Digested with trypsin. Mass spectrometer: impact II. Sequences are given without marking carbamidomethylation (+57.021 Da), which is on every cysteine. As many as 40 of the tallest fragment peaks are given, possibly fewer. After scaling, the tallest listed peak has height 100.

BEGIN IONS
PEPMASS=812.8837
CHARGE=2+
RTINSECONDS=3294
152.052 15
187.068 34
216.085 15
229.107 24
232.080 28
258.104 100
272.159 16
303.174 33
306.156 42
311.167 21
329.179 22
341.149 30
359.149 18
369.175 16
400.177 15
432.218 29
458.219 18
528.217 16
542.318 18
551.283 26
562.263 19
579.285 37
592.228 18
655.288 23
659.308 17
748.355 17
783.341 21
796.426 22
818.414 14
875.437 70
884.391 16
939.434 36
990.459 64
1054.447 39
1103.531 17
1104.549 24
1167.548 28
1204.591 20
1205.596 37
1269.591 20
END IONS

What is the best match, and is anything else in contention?
- ADAVTLDGGM[+15.9949]VFEAGR, almost certain, 99%

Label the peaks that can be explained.
b2 = 187.068 | b3 = 258.104 | internal AVT = 272.159 | y3 = 303.174 | y4 = 432.218 | b5 = 458.219 | y5-NH3 = 562.263 | y5 = 579.285 | y9 = 939.434 | y10 = 1054.447 | y11-CH4SO = 1103.531 | y11 = 1167.548

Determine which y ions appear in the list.
y3, y4, y5, y9, y10 and y11.

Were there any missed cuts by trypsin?
No missed cleavages.